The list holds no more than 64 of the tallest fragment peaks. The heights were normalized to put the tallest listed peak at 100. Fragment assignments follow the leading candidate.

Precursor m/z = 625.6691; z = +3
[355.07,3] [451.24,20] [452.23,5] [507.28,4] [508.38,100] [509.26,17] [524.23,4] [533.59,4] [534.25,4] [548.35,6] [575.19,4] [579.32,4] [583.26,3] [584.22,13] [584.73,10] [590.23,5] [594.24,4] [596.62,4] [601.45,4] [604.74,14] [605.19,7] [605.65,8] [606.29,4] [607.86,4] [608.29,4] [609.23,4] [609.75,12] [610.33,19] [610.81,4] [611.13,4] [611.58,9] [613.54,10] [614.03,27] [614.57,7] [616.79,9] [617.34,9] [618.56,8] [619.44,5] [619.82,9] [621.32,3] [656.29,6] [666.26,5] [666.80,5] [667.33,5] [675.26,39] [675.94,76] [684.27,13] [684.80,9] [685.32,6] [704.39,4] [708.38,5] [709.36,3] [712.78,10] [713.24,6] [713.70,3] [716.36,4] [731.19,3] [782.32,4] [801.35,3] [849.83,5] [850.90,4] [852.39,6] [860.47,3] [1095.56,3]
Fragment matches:
* 451.24 = y(1)
* 508.38 = y(2)
* 621.32 = y(3)
* 708.38 = y(4)
* 584.73 = b(8)^2
* 684.27 = b(10)^2
* 712.78 = b(11)^2
* 675.26 = b(10)-H2O^2
* 619.82 = p-H2O^3
* 452.23 = y(1) M+1
* 509.26 = y(2) M+1
Best hit: (tmtpro)-C(cam)IMGQDGTSLGK(tmtpro) (fairly confident, 90%)
Molecular formula: C66[13C]14H137N17[15N]4O25S2
Monoisotopic mass: 1873.9887 Da
Error: -1.7 ppm
Share of listed intensity explained: 37%
Bonds covered: 4 of 11
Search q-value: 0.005
Taxon: Homo sapiens
Precursor neutral mass: 1873.985 Da
Order not shown by the fragments: C1-T8

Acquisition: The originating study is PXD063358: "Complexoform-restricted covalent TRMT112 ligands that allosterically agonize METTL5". Sample organism: Homo sapiens. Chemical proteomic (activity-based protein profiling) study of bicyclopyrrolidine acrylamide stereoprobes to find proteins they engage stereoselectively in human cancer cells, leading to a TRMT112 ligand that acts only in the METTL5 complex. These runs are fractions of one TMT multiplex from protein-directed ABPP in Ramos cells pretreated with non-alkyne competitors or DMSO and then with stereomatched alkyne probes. Proteins were digested with trypsin. Fragmented by CID. The fragment scans are low resolution (about ±0.5 m/z).